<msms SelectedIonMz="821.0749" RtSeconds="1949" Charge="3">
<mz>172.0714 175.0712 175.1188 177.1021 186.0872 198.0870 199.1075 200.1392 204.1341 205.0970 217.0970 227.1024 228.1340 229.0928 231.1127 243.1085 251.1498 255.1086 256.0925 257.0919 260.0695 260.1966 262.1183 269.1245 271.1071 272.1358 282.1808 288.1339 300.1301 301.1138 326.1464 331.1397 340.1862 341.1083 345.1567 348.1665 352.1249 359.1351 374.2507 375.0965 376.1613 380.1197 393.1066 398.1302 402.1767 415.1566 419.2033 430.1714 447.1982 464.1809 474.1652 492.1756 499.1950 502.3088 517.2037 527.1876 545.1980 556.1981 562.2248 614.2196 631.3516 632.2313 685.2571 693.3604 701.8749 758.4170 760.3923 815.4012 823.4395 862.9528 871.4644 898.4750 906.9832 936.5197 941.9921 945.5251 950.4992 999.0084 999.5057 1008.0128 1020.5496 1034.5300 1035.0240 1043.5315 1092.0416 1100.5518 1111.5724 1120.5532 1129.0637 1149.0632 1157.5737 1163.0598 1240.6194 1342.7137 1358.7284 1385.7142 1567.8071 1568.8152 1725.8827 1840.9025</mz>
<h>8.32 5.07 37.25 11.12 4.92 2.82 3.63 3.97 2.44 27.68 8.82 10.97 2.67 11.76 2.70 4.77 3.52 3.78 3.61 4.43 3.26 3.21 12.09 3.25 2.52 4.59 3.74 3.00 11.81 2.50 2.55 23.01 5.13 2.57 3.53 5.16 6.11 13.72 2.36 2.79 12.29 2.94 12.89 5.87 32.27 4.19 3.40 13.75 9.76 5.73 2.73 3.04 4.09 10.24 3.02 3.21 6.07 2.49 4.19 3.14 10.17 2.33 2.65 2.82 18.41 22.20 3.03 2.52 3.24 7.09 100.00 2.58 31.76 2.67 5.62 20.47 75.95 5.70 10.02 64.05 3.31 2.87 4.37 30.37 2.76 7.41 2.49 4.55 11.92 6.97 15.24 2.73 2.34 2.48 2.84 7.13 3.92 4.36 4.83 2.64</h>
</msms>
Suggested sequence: FGGNADSAPELPRELFEEQAKR (very high, 99%)
Modified residues: none
Intensity explained: 74%
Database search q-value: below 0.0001
Protein: Trigger factor (tig, B6EHK2)
Location: 321-342
Organism: Aliivibrio salmonicida
Stretches of unproven order: P9-E10, P12-E14, L15-F16, A20-K21
Ions assigned: {"y1": 175.1188, "y3": 374.2507, "y4": 502.3088, "y5": 631.3516, "y6": 760.3923, "y8": 1020.5496, "y11++": 701.8749, "y12++": 758.4170, "y14++": 871.4644, "y15++": 906.9832, "y16++": 950.4992, "y17++": 1008.0128, "y18++": 1043.5315, "y19++": 1100.5518, "y20++": 1129.0637, "y21++": 1157.5737, "b2": 205.0970, "b3": 262.1183, "b4": 376.1613, "b5": 447.1982, "b6": 562.2248, "y11-NH3": 1385.7142, "y11-NH3++": 693.3604, "y14-NH3++": 862.9528, "y15-NH3++": 898.4750, "y16-NH3++": 941.9921, "y17-H2O++": 999.0084, "y17-NH3++": 999.5057, "y18-H2O++": 1034.5300, "y18-NH3++": 1035.0240, "y19-NH3++": 1092.0416, "y20-NH3++": 1120.5532, "y21-NH3++": 1149.0632, "b4-NH3": 359.1351, "b5-NH3": 430.1714, "b6-NH3": 545.1980, "b7-NH3": 632.2313, "a2": 177.1021, "a4": 348.1665, "a5": 419.2033, "prec-NH3+++": 815.4012, "int(GN)": 172.0714, "int(NA)": 186.0872, "int(PE-CO)": 199.1075, "int(AK)": 200.1392, "int(PE)": 227.1024, "int(GGN)": 229.0928, "int(GNA)": 243.1085, "int(GGNA)": 300.1301, "int(NAD)": 301.1138, "int(PEL)": 340.1862}

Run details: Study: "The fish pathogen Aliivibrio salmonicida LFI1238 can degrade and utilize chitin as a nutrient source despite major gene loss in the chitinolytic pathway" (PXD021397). The origin of the sample is Aliivibrio salmonicida LFI1238. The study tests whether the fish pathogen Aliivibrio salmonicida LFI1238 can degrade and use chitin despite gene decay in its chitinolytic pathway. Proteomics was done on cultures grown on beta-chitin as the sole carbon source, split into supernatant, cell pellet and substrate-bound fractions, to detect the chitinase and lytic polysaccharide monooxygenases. Sample conditions: strain: LFI1238; medium: minimal medium with 1% beta-chitin as sole carbon source; time: mid-exponential phase. Digest: trypsin. Acquired on Q Exactive with HCD.